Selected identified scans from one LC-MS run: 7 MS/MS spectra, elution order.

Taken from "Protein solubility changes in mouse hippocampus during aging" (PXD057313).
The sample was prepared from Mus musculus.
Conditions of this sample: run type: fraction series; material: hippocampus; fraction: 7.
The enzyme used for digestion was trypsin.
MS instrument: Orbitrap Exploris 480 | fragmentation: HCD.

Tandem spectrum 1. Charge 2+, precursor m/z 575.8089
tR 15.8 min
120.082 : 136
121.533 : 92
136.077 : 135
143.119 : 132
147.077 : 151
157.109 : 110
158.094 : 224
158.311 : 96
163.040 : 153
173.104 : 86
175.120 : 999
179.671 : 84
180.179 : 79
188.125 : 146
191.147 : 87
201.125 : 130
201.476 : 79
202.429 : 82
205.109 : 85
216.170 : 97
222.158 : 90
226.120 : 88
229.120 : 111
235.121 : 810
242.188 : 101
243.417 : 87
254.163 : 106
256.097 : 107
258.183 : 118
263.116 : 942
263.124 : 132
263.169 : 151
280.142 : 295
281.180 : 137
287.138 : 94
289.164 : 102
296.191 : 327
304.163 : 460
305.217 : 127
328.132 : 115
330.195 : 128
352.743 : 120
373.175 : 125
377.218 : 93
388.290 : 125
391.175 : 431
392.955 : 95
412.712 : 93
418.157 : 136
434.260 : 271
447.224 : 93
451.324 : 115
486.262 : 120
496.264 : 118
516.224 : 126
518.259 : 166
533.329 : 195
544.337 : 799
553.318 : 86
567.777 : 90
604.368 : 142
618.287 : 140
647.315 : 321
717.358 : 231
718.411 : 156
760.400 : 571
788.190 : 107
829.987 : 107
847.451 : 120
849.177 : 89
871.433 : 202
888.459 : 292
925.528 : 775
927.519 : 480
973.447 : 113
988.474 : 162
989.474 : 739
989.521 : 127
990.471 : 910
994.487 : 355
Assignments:
175.120: y1
304.163: y2
618.287: y5
717.358: y6
434.260: b1
533.329: b2
604.368: b3
718.411: b4
847.451: b5
157.109: y1-H2O
158.094: y1-NH3
287.138: y2-NH3
305.217: cleaved tag
Assignment: [TMTpro]-EVANEER (prob. 0.95)
Precursor mass error: +7.1 ppm
Cleavages seen: 6 of 6

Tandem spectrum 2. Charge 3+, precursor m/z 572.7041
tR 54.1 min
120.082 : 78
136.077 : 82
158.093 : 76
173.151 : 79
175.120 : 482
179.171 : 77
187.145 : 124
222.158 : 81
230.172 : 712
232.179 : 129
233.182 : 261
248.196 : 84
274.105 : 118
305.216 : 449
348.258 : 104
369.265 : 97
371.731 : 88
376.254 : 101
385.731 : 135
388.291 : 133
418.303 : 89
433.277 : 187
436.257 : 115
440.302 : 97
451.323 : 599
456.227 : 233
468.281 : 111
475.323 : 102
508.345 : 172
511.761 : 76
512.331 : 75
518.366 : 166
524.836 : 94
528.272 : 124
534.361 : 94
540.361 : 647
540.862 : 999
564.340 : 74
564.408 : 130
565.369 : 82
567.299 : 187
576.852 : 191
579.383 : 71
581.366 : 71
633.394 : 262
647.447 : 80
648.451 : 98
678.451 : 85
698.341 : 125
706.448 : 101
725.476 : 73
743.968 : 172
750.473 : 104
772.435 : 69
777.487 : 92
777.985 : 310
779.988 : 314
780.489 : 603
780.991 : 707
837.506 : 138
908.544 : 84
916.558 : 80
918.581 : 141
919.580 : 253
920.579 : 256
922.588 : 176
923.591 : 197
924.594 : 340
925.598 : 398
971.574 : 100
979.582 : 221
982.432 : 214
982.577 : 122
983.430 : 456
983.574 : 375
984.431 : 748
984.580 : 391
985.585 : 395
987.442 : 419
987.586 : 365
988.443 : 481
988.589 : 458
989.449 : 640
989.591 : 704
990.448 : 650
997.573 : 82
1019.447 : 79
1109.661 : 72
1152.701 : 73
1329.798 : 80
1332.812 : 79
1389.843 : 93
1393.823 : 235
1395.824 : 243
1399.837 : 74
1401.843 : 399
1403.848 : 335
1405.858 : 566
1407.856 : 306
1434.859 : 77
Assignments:
451.323: y1
564.408: y2
750.473: y4
837.506: y5
908.544: y6
979.582: y7
369.265: b1++
440.302: b3++
512.331: b5++
1152.701: b6
576.852: b6++
633.394: b7++
305.216: cleaved tag
Assignment: [TMTpro]-K[TMTpro]AASGEIK[TMTpro] (prob. 0.90)
Precursor mass error: +8.2 ppm
Cleavages seen: 7 of 7

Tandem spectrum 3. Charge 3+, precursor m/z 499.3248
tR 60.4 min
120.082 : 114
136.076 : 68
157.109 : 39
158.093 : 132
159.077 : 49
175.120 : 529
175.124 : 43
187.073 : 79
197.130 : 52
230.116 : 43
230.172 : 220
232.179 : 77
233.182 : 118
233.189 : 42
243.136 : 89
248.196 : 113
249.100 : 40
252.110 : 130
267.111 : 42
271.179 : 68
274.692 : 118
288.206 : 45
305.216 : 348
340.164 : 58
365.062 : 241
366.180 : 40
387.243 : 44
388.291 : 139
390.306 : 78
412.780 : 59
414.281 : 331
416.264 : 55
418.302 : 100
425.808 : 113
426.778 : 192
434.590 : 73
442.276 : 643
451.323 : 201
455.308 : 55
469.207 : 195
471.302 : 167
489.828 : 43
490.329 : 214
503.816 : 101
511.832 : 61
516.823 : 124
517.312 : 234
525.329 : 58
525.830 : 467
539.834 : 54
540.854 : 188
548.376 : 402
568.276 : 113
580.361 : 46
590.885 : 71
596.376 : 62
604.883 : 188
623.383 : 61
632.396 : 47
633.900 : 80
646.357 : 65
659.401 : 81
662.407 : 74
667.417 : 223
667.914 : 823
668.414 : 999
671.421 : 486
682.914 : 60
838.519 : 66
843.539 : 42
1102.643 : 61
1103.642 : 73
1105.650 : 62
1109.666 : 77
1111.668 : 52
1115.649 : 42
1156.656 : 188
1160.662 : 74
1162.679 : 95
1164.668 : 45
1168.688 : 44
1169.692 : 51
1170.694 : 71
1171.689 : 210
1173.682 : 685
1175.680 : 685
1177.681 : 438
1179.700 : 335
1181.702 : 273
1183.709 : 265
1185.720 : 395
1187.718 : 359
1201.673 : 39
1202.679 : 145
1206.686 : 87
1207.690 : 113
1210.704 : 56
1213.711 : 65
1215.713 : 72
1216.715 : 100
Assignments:
175.120: y1
288.206: y2
416.264: y3
517.312: y4
646.357: y5
539.834: y6++
418.302: b1
425.808: b2++
490.329: b3++
540.854: b4++
604.883: b5++
157.109: y1-H2O
158.093: y1-NH3
271.179: y2-NH3
390.306: a1
305.216: cleaved tag
Assignment: [TMTpro]-LK[TMTpro]ETQLR (prob. 0.90)
Precursor mass error: +9.8 ppm
Cleavages seen: 6 of 6

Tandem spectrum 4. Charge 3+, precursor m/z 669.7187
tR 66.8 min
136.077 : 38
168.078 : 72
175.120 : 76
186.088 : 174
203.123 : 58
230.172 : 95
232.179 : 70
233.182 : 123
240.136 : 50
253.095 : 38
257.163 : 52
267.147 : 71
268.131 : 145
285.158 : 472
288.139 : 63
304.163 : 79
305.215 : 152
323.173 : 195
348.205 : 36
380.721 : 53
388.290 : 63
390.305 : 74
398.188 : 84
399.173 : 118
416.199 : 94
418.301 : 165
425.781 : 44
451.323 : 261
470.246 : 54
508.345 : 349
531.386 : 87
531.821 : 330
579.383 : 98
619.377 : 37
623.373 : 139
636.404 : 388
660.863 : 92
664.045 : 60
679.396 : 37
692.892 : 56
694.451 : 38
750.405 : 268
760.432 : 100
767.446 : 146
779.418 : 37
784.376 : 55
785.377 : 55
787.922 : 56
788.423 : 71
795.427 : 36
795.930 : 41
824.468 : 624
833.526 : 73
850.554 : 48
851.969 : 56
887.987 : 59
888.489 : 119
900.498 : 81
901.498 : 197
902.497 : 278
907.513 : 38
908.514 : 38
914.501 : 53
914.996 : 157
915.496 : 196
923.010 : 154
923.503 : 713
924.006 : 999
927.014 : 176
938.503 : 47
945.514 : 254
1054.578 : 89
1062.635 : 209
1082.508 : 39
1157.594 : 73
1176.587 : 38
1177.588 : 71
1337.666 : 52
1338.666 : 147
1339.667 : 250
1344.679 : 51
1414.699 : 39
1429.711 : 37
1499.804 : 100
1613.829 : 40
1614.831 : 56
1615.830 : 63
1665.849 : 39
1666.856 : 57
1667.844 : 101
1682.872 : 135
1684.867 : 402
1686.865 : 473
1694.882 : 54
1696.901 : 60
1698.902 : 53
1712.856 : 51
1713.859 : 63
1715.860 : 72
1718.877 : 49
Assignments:
451.323: y1
508.345: y2
623.373: y3
760.432: y4
380.721: y4++
888.489: y5
945.514: y6
1157.594: y8
795.427: y11++
418.301: b1
531.386: b2
694.451: b3
850.554: b4
425.781: b4++
1062.635: b6
531.821: b6++
692.892: b9++
1499.804: b10
750.405: b10++
833.526: b4-NH3
390.305: a1
664.045: parent-NH3+++
136.077: imm Y
305.215: cleaved tag
795.930: y11++ isotope
Assignment: [TMTpro]-ILYRPDGQHDGK[TMTpro] (prob. 0.99)
Precursor mass error: +7.4 ppm
Cleavages seen: 10 of 11

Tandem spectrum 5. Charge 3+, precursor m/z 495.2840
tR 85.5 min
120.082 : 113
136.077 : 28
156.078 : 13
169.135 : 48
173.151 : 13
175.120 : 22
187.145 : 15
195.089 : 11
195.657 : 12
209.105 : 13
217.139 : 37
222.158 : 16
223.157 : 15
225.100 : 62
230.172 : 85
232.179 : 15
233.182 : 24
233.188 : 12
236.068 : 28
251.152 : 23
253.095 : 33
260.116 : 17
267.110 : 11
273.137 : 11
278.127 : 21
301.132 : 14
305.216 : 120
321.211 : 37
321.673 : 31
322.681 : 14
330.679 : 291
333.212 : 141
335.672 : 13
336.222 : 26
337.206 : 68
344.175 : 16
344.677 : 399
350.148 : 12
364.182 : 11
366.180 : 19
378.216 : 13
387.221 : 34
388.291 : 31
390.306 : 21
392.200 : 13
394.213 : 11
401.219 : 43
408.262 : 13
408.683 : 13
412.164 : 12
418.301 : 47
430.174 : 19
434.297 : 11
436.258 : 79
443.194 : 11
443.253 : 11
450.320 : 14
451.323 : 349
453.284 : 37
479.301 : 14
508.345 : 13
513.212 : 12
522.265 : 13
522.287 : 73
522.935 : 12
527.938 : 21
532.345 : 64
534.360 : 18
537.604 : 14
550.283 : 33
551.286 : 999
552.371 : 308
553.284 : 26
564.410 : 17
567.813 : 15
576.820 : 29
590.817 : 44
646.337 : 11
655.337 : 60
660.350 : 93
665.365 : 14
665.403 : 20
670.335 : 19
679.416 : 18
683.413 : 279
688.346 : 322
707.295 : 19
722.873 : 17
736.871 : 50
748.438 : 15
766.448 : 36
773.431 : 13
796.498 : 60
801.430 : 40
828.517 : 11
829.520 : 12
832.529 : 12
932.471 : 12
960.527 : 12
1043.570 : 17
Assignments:
451.323: y1
552.371: y2
683.413: y3
796.498: y4
436.258: b1
551.286: b2
688.346: b3
344.677: b3++
801.430: b4
401.219: b4++
932.471: b5
434.297: y1-NH3
534.360: y2-H2O
665.403: y3-H2O
670.335: b3-H2O
335.672: b3-H2O++
408.262: a1
660.350: a3
773.431: a4
223.157: HL-CO internal
225.100: DH-CO internal
251.152: HL internal
253.095: DH internal
366.180: DHL internal
305.216: cleaved tag
Assignment: [TMTpro]-MDHLMTK[TMTpro] (prob. 0.99)
Precursor mass error: +7.9 ppm
Cleavages seen: 6 of 6

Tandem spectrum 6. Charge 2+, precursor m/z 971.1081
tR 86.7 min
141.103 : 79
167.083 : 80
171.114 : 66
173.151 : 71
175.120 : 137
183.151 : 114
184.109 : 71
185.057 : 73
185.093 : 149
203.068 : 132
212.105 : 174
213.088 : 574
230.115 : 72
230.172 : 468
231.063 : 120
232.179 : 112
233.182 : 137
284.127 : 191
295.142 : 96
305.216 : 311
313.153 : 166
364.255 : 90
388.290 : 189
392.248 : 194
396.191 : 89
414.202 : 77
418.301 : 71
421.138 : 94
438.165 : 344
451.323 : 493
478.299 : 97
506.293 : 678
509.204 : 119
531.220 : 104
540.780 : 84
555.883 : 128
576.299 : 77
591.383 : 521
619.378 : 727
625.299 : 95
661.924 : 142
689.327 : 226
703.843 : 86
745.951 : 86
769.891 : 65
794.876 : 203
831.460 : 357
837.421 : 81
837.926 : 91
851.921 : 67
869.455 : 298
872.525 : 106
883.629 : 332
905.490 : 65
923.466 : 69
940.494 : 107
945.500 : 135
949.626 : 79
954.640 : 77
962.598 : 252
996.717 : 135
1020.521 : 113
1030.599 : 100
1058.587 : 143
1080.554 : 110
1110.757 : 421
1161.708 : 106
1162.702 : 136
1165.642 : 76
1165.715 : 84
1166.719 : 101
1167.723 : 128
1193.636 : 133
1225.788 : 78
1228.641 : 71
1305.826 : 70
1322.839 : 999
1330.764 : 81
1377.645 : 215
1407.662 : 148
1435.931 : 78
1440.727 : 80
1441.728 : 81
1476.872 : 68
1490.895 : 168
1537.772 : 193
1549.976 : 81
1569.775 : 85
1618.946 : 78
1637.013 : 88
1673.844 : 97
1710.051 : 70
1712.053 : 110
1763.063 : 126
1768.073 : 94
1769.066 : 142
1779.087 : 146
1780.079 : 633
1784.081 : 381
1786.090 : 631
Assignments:
451.323: y1
883.629: y2
996.717: y3
1110.757: y4
555.883: y4++
1225.788: y5
1322.839: y6
661.924: y6++
1435.931: y7
1549.976: y8
392.248: b1
506.293: b2
619.378: b3
831.460: b5
945.500: b6
1058.587: b7
1490.895: b8
745.951: b8++
364.255: a1
478.299: a2
591.383: a3
1030.599: a7
962.598: parent-NH3++
872.525: PDNLK[TMTpro] internal
305.216: cleaved tag
Assignment: [TMTpro]-SNLPDNLK[TMTpro]K[TMTpro] (prob. 0.99)
Precursor mass error: +7.2 ppm
Cleavages seen: 8 of 8

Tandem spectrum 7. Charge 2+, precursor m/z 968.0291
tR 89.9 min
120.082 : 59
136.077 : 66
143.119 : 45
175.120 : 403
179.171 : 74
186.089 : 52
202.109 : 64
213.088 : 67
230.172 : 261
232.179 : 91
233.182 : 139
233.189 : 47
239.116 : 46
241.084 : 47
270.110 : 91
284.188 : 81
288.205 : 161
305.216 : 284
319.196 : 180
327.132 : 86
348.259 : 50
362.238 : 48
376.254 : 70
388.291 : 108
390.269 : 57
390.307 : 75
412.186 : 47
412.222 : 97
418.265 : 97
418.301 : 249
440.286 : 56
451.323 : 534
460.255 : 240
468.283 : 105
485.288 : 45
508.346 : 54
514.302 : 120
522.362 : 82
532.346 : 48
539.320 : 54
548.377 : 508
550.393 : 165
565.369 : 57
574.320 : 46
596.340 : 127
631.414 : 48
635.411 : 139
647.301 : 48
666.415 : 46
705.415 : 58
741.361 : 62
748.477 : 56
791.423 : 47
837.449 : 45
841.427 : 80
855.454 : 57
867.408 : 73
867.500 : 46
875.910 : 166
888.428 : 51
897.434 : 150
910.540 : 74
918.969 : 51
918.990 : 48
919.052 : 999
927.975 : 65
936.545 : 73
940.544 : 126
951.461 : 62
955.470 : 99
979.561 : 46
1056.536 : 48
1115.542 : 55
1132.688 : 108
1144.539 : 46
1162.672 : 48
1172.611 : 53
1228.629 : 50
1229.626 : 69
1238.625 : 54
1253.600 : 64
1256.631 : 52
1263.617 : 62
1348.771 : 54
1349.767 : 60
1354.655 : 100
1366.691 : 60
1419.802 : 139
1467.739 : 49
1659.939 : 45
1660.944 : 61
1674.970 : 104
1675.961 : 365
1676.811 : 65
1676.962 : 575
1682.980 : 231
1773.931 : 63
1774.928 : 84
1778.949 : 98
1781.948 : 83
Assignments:
451.323: y1
548.377: y2
867.500: y5
468.283: b1
596.340: b2
841.427: b4
955.470: b5
1256.631: b8
1238.625: b8-H2O
440.286: a1
136.077: imm Y
305.216: cleaved tag
Assignment: [TMTpro]-YQMNNISTMPK[TMTpro] (prob. 0.99)
Precursor mass error: +9.6 ppm
Cleavages seen: 8 of 10